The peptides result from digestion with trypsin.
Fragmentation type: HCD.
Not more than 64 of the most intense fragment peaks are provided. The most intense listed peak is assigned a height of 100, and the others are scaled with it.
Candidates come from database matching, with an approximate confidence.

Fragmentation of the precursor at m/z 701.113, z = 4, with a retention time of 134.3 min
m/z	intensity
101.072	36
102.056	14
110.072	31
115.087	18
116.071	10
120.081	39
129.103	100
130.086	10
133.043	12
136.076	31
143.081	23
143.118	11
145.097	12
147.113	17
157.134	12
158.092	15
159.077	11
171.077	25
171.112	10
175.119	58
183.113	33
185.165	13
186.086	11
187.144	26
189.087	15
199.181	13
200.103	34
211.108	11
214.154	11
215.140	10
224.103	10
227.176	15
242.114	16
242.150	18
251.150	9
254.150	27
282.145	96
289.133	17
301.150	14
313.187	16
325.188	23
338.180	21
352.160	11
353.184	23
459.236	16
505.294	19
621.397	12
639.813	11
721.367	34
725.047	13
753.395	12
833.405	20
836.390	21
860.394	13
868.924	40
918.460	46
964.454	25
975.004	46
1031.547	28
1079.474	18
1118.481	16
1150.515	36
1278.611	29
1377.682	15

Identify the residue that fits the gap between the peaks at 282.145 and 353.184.
Spacing 71.039 -> alanine (A), residue mass 71.037.

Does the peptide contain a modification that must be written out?
Yes. To report: cyclisation to pyroglutamate on the N-terminus and carbamidomethylation on C13.

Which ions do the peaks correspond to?
175.119 is y1, 505.294 is y4, 721.367 is y6, 836.390 is y7, 964.454 is y8, 1079.474 is y9, 1150.515 is y10, 1278.611 is y11, 639.813 is y11^2+, 1377.682 is y12, 753.395 is y13^2+, 833.405 is y14^2+, 868.924 is y15^2+, 918.460 is y16^2+, 975.004 is y17^2+, 1031.547 is y18^2+, 211.108 is b2, 282.145 is b3, 353.184 is b4, 158.092 is y1-NH3, 183.113 is a2, 254.150 is a3, 325.188 is a4, 115.087 is internal AA-CO, 143.081 is internal AA, 143.118 is internal VA-CO, 159.077 is internal AS, 171.077 is internal ST-H2O, 171.112 is internal VA, 189.087 is internal ST, 199.181 is internal LL-CO, 200.103 is internal AQ, 214.154 is internal QL-CO, 227.176 is internal LL, 242.150 is internal QL, 289.133 is internal C[Carbamidomethyl]K, 301.150 is internal TAQ, 313.187 is internal AQL, 459.236 is internal VAC[Carbamidomethyl]K, 101.072 is immonium Q, 102.056 is immonium E, 133.043 is immonium C(cam)

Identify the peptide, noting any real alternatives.
1. [Gln->pyro-Glu]-QVAASTAQLLVAC[Carbamidomethyl]KVKADQDSEAMKR (0.99)

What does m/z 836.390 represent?
That peak, m/z 836.390, is y7: the last 7 residues (DSEAMKR), charge 1+.

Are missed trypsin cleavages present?
3, on the C-terminal side of K14, K16 and K25.

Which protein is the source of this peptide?
Talin-1 (TLN1, Q9Y490), residues 2430 to 2455.